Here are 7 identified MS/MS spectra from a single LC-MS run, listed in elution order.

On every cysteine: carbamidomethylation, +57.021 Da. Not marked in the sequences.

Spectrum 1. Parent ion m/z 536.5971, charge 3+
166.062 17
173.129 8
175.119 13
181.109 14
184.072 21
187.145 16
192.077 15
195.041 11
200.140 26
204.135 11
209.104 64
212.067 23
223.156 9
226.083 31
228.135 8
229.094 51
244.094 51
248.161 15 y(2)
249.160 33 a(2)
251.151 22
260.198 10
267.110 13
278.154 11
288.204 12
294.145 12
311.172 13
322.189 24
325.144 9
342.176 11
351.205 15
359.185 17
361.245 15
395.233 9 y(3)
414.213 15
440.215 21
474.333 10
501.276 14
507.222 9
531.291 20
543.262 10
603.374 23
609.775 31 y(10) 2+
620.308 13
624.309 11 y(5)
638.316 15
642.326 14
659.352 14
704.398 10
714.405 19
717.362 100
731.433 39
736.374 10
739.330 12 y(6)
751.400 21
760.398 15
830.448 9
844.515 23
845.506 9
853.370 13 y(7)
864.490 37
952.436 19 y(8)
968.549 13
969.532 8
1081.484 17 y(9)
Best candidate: IYIHEVNDNDFTK
Confidence: 90%
Elemental formula: C72H106N18O24; Theoretical neutral mass: 1606.7627 Da; Matched intensity: 13%
Likely co-fragmented peptide: NNIQEITIK, 2+, precursor 536.81. Ions: b(2) 229.09, y(2) 260.20, b(3) 342.18, y(3) 361.25, y(4) 474.33, y(5) 603.37, y(6) 731.43, y(7) 844.52

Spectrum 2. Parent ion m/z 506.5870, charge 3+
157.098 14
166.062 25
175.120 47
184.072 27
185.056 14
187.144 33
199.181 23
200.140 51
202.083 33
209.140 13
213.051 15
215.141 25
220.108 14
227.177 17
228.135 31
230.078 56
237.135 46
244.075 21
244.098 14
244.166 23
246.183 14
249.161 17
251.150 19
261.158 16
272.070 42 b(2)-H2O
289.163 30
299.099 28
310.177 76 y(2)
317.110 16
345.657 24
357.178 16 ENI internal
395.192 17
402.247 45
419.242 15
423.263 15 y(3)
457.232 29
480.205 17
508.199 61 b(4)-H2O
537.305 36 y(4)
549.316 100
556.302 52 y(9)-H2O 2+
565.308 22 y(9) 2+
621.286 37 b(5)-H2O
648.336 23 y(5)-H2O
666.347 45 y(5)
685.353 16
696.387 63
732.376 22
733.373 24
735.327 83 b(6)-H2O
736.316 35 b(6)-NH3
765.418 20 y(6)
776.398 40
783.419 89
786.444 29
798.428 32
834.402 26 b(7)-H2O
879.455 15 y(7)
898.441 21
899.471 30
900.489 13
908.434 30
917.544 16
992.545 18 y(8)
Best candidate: ECVHLNVENIYK
Confidence: 99%
Elemental formula: C66H104N18O21S; Theoretical neutral mass: 1516.7344 Da; Matched intensity: 31%
Likely co-fragmented peptide: NDSFFINR, 2+, precursor 506.75. Ions: y(1) 175.12, b(2) 230.08, y(2) 289.16, b(3) 317.11, y(3) 402.25, y(4) 549.32, y(5) 696.39, y(6) 783.42, y(7) 898.44

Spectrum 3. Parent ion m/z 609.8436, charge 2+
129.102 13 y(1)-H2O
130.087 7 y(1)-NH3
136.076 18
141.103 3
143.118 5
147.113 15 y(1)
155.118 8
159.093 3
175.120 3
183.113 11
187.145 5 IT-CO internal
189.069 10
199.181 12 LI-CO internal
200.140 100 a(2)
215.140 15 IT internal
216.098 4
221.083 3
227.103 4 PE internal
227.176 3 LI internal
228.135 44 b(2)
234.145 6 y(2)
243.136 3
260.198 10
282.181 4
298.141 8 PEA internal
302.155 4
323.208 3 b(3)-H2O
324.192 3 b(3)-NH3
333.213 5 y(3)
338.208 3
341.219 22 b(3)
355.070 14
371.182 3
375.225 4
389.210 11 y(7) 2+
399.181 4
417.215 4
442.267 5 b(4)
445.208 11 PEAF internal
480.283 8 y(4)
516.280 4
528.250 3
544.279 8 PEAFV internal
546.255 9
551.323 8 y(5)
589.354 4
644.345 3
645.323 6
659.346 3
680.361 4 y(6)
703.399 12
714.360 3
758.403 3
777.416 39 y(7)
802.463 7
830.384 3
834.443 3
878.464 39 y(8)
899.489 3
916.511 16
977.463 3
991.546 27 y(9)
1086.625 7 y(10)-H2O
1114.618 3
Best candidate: NLITPEAFVSK
Confidence: 99%
Elemental formula: C56H91N13O17; Theoretical neutral mass: 1217.6656 Da; Matched intensity: 67%
Likely co-fragmented peptide: MGINVNTLDLK, 2+, precursor 609.33. Ions: b(2) 189.07, y(2) 260.20, b(3) 302.16, y(3) 375.23, y(5) 589.35, y(6) 703.40, y(7) 802.46, y(8) 916.51

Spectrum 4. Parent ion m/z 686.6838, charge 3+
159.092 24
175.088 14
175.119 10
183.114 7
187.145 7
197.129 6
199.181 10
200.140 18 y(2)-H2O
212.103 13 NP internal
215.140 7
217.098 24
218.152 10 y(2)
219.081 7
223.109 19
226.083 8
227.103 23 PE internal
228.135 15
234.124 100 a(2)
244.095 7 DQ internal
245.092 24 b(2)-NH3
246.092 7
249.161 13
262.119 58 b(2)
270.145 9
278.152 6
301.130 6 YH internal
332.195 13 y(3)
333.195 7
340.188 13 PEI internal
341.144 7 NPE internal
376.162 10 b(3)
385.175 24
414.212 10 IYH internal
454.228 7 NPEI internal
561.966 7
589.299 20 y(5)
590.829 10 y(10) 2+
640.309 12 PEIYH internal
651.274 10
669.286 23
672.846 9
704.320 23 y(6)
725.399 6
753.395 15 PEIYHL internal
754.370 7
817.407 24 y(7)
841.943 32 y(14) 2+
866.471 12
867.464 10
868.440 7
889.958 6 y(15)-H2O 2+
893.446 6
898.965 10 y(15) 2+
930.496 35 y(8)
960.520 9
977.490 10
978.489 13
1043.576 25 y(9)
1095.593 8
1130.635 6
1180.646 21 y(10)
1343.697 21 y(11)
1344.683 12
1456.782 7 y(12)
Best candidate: NFNPEIYHLLLDQENAK
Confidence: 99%
Elemental formula: C93H140N24O29; Theoretical neutral mass: 2057.0218 Da; Matched intensity: 61%

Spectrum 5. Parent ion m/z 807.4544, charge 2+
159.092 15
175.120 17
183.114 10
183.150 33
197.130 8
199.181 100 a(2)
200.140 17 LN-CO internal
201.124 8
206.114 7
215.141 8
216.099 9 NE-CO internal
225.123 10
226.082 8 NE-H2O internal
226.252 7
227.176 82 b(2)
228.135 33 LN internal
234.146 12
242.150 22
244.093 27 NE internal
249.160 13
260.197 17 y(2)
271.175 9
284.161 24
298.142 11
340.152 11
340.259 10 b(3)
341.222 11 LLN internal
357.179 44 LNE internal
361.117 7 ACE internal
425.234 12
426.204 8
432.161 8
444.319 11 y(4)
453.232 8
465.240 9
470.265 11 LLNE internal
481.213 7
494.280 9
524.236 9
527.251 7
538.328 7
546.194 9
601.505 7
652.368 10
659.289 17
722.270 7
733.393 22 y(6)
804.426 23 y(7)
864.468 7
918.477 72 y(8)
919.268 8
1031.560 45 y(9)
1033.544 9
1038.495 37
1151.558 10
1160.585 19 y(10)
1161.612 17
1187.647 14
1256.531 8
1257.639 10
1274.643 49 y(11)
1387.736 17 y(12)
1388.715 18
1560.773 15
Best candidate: LLLNEINACEAILK
Confidence: 99%
Elemental formula: C71H124N18O22S; Theoretical neutral mass: 1612.8858 Da; Matched intensity: 55%

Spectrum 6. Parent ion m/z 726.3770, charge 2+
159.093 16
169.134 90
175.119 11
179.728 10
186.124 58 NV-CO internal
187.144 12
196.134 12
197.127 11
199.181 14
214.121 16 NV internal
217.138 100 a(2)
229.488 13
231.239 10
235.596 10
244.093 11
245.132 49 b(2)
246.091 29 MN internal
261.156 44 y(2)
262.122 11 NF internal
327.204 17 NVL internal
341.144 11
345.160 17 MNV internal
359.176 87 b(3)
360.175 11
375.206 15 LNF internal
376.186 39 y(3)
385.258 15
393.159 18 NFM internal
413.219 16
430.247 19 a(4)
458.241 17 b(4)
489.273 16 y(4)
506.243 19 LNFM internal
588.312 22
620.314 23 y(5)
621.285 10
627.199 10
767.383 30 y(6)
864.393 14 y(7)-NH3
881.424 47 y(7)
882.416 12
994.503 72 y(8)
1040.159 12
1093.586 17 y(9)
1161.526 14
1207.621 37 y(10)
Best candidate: LMNVLNFMIDNK
Confidence: 99%
Elemental formula: C64H106N16O18S2; Theoretical neutral mass: 1450.7312 Da; Matched intensity: 69%

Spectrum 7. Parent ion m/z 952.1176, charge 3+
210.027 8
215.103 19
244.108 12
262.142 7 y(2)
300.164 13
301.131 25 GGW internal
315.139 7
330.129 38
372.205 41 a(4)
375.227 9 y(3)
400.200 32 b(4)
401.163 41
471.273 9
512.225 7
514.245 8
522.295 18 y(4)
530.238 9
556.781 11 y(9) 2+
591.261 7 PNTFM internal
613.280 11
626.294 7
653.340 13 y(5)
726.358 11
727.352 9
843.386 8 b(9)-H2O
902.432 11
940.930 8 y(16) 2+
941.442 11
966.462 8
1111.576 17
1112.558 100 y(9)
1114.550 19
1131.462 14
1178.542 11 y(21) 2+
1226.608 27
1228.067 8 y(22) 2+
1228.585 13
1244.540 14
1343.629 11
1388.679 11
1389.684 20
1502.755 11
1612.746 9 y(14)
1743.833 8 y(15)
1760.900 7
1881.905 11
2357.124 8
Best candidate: VGGWVGSSMIHMGDTNIPNTFMFIDK
Confidence: 90%
Elemental formula: C127H192N32O37S3; Theoretical neutral mass: 2853.3288 Da; Matched intensity: 43%

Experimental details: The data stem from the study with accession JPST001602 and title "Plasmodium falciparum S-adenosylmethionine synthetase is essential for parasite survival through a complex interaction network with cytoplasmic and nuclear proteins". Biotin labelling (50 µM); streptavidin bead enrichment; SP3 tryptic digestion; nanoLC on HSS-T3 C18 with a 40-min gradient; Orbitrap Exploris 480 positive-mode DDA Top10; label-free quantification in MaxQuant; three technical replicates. Conditions of this sample: organism: Plasmodium falciparum; strain: NF54; extract: streptavidin pull-down of biotinylated proteins; method: nanoLC-MS/MS Orbitrap Exploris 480 DDA positive mode. The peptides result from digestion with trypsin. The data were collected using HCD fragmentation.